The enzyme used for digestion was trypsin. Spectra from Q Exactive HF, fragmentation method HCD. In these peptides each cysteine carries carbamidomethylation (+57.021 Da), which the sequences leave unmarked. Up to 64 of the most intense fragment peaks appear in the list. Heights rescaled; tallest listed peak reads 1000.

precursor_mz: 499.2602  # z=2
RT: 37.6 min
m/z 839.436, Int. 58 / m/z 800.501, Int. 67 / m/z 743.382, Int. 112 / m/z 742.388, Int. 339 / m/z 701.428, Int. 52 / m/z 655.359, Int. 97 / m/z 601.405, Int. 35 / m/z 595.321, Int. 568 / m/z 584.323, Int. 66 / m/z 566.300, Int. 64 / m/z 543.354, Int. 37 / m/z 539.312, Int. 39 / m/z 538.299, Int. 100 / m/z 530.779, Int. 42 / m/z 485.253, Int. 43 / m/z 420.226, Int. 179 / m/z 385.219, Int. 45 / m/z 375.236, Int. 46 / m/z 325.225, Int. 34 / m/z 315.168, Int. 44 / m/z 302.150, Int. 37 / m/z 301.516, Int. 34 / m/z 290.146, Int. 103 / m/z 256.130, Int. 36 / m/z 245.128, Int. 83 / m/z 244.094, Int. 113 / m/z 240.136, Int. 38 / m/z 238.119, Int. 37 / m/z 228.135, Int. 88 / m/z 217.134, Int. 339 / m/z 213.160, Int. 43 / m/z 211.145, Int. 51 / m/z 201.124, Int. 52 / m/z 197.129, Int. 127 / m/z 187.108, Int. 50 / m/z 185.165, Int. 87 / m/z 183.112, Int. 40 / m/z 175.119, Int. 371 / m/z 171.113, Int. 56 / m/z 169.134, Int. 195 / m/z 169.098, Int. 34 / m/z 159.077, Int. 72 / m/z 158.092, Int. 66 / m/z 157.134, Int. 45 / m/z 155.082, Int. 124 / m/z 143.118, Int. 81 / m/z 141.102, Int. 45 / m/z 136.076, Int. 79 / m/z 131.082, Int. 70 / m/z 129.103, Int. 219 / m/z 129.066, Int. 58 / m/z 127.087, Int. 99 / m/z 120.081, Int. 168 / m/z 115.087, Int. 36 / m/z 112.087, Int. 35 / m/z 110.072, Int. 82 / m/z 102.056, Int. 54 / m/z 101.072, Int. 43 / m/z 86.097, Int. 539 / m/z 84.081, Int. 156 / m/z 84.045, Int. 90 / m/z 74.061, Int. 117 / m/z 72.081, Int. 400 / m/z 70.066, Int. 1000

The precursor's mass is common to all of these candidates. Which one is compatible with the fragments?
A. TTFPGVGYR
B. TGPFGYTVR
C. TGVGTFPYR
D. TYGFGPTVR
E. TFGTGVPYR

B fits best.

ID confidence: high
Ion assignments: imm(P) at 70.07; imm(V) at 72.08; a1+ at 74.06; imm(R-NH3) at 112.09; imm(F) at 120.08; int. GP-CO at 127.09; a2+ at 131.08; imm(Y) at 136.08; int. GP at 155.08; y1-NH3+ at 158.09; b2+ at 159.08; y1+ at 175.12; int. TV-H2O at 183.11; int. TV at 201.12; int. PF-CO at 217.13; a3+ at 228.14; b3-H2O+ at 238.12; int. PF at 245.13; b3+ at 256.13; int. GPF at 302.15; y3+ at 375.24; y7++ at 420.23; y4+ at 538.30; y5+ at 595.32; y6+ at 742.39; y7+ at 839.44